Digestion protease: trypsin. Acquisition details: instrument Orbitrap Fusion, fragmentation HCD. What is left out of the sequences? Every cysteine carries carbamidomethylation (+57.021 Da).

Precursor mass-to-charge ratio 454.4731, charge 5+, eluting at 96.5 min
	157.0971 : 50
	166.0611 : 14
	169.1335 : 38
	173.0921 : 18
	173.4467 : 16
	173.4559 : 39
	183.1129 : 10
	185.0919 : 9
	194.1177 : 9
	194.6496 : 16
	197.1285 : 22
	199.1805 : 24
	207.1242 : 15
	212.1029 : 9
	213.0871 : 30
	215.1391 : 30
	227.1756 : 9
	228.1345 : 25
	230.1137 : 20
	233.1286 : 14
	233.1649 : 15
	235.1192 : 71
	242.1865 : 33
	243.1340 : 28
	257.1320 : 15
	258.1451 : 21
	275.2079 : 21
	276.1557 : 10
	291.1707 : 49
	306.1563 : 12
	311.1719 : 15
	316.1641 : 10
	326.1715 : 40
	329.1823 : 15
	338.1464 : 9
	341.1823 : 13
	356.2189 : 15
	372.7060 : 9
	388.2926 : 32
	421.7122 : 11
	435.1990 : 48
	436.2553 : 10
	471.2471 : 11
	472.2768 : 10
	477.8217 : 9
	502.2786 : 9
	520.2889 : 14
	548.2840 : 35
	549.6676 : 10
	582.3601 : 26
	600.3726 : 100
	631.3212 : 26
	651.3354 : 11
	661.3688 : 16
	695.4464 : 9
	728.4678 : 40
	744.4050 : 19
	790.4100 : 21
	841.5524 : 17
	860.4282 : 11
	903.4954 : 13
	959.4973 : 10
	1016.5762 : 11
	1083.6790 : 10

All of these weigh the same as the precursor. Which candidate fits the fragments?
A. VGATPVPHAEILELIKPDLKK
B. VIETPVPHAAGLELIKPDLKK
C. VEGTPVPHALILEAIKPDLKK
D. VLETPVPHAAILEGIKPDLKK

The answer is VGATPVPHAEILELIKPDLKK, option A. The b and y ion matches total 13 for A, 8 for B, 6 for C and 6 for D.

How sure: 99%
Identified fragments: b2 (157.0971), y3^2+ (194.6496), internal-GAT-H2O (212.1029), b3 (228.1345), internal-GAT (230.1137), y2 (275.2079), internal-PHA (306.1563), b4-H2O (311.1719), internal-PDL (326.1715), b4 (329.1823), internal-HAE (338.1464), internal-KPD (341.1823), internal-EIL (356.2189), y3 (388.2926), internal-PHAE (435.1990), b10-H2O^2+ (471.2471), y8^2+ (477.8217), internal-PVPHA (502.2786), internal-PHAEI (548.2840), y14^3+ (549.6676), y5-H2O (582.3601), y5 (600.3726), internal-PVPHAE (631.3212), internal-PHAEIL (661.3688), y6 (728.4678), y7 (841.5524), b10 (959.4973), y9 (1083.6790)